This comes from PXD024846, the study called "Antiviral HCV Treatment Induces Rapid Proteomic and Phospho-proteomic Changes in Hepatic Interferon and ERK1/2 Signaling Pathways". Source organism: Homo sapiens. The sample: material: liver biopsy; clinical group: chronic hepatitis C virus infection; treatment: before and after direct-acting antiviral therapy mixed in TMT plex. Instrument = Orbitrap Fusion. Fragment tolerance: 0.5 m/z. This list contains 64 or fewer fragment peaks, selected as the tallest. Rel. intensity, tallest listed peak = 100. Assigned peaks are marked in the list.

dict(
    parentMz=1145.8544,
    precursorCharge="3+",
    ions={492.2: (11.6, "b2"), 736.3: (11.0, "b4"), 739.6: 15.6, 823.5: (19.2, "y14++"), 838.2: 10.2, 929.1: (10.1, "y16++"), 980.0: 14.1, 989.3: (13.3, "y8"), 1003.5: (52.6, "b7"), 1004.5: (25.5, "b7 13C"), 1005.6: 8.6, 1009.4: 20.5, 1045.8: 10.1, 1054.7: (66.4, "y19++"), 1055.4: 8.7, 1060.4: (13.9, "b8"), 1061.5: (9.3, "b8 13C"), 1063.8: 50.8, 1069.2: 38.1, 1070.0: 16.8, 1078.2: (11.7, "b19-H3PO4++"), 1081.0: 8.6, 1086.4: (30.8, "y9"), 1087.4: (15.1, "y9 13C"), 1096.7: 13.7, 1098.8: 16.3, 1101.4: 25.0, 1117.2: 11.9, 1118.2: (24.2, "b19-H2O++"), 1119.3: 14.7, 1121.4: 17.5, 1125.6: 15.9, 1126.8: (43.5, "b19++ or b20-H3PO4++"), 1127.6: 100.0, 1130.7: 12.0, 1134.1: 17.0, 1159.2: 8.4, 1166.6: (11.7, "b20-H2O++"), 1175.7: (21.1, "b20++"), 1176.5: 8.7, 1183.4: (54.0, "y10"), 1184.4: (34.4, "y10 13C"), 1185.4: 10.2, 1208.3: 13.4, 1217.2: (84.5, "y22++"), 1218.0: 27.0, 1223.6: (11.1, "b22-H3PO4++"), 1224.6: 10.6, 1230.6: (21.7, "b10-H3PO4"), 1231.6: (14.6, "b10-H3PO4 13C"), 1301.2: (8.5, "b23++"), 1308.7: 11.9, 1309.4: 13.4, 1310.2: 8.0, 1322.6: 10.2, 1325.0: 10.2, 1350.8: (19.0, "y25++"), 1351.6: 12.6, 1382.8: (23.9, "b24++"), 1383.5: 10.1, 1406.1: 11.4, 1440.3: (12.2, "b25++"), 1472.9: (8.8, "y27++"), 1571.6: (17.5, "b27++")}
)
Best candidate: [TMT6plex]-FDPFGPIGTS[Phospho]PPGPNPDHLPPPGYDDM[Oxidation]YL (0.90); [TMT6plex]-FDPFGPIGT[Phospho]SPPGPNPDHLPPPGYDDM[Oxidation]YL (0.10)
The peaks do not settle the modification site.
Mods: a TMT 6/10/11-plex tag on the N-terminus, phosphorylation on S10 and oxidation on M27
Matched intensity: 53%
Precursor neutral mass: 3434.541 Da